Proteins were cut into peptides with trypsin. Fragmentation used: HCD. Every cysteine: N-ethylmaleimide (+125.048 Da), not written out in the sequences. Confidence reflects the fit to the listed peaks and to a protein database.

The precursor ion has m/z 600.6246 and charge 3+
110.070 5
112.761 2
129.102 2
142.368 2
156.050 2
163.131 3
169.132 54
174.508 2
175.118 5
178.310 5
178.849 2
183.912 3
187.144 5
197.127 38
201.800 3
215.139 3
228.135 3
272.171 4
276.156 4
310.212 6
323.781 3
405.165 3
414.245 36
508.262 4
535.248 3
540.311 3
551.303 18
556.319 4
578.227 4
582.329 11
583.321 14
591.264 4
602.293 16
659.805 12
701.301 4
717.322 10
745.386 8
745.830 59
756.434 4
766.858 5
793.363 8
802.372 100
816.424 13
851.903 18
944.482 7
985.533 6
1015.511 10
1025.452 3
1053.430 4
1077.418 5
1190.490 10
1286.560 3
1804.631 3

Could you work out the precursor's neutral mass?
First m/z − 1.00728, then × 3: 1798.852 Da.

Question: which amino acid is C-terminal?
A, alanine.

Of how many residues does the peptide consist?
18 residues in total.

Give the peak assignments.
414.245	y4
551.303	y5 +H
276.156	y5 2+
745.386	y7 +GH
816.424	y8 +A
944.482	y9 +Q
1015.511	y10 +A
508.262	y10 2+
602.293	y12 2+ +GM
659.805	y13 2+ +D
717.322	y14 2+ +D
745.830	y15 2+ +G
802.372	y16 2+ +I
535.248	y16 3+
851.903	y17 2+ +V
197.127	b2 +PV
310.212	b3 +I
793.363	y16-H2O 2+
169.132	a2
110.070	imm(H)

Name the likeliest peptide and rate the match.
1. PVIGDDGMAQAGHHPARA | high, 99%